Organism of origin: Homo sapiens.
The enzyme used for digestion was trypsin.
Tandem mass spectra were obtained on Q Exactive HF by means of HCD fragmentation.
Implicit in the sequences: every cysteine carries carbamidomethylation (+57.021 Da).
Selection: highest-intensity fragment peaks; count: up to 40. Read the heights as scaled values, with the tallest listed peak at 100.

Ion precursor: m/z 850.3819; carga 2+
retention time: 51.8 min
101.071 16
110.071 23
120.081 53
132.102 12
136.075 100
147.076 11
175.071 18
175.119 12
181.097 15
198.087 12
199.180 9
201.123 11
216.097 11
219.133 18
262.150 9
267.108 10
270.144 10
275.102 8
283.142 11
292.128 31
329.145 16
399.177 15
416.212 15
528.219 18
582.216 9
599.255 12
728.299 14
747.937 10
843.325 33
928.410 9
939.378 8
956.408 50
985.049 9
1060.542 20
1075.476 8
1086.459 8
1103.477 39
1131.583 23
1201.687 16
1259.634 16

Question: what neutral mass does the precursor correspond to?
(m/z − 1.00728) × 2 = 1698.749 Da.

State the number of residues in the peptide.
The peptide has 14 residues.

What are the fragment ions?
132.102 -> y1 +L, 219.133 -> y2 +S, 399.177 -> b3 +FNH, 528.219 -> b4 +E, 599.255 -> b5 +A, 728.299 -> b6 +E, 843.325 -> b7 +D, 956.408 -> b8 +L, 1103.477 -> b9 +F, 201.123 -> y2-H2O, 416.212 -> y4-H2O, 939.378 -> b8-NH3, 1086.459 -> b9-NH3, 928.410 -> a8, 1075.476 -> a9, 147.076 -> int SS-CO, 175.071 -> int SS, 198.087 -> int QS-H2O, 216.097 -> int QS, 267.108 -> int HE, 292.128 -> int YQ, 101.071 -> Imm-Q, 110.071 -> Imm-H, 120.081 -> Imm-F, 136.075 -> Imm-Y

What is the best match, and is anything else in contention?
FNHEAEDLFYQSSL - high

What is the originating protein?
Angiotensin-converting enzyme 2 (ACE2, Q9BYF1), residues 32 to 45.

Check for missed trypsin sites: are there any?
No site was missed.